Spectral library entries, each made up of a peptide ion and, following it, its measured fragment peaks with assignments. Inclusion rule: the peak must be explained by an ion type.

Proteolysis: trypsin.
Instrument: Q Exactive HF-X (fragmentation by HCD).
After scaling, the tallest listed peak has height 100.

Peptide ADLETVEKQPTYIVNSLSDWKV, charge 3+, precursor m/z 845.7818
[948.491,100] y8
[1047.563,79] y9
[246.185,71] y2
[136.078,62] imm Y
[201.126,58] int(TV)
[432.267,48] y3
[1014.523,47] b9
[202.085,45] int(NS)
[1160.653,38] y10
[300.160,38] b3
[834.447,37] y7
[679.345,37] b12-H2O++
[229.121,36] int(DL)
[634.325,34] y5
[597.812,30] b11-H2O++
[159.094,28] imm W
[611.311,27] b6-H2O
[429.204,25] b4
[1521.823,25] y13
[747.409,23] y6
[1323.706,22] y11
[243.136,22] int(LE)
[1375.697,20] b12
[688.349,20] b12++
Certainty: firm

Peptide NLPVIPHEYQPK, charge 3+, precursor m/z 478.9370
[200.142,100] a2
[197.131,86] int(PV)
[898.454,56] y7
[169.136,42] int(PV-CO)
[449.731,34] y7++
[403.226,18] y10+++
[244.169,16] y2
[310.217,15] int(LPV)
[655.293,14] int(PHEYQ)
[228.138,14] b2
[401.204,13] y6++
[604.334,10] y10++
[110.073,10] imm H
[147.115,10] y1
[235.123,9] int(PH)
[136.078,9] imm Y
[664.338,8] y5
[129.104,8] y1-H2O
[506.274,8] y8++
[535.294,6] y4
[801.399,6] y6
[101.073,6] imm Q
[1011.543,6] y8
[364.167,5] int(PHE)
Certainty: firm

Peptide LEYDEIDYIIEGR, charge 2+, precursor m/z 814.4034
[136.078,100] imm Y
[243.137,80] b2
[865.453,67] y7
[215.142,57] a2
[1385.680,39] y11
[978.539,35] y8
[750.425,33] y6
[1222.611,32] y10
[474.274,28] y4
[232.144,24] y2
[408.146,24] int(EYD)
[1107.582,23] y9
[361.187,22] y3
[587.360,20] y5
[521.231,15] b4
Certainty: good

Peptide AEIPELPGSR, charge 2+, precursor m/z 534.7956
[755.415,100] y7
[201.090,60] b2
[378.212,56] y7++
[416.231,29] y4
[529.313,21] y5
[173.095,21] a2
[175.122,15] y1
[340.192,12] int(EIP)
Certainty: firm

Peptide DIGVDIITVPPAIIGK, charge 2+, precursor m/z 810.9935
[695.455,100] y7
[286.144,30] b3
[895.577,30] y9
[1008.662,28] y10
[201.126,23] a2
[613.326,19] b6
[229.122,19] b2
[385.213,19] b4
[500.242,18] b5
[794.526,15] y8
[129.104,14] y1-H2O
[1236.766,13] y12
[272.128,11] int(GVD)
[357.219,11] a4
[379.239,9] int(PPAI)
[492.323,9] int(PPAII)
[147.115,8] y1
[317.222,6] y3
[204.137,6] y2
[482.232,5] b5-H2O
[585.332,5] a6
Certainty: firm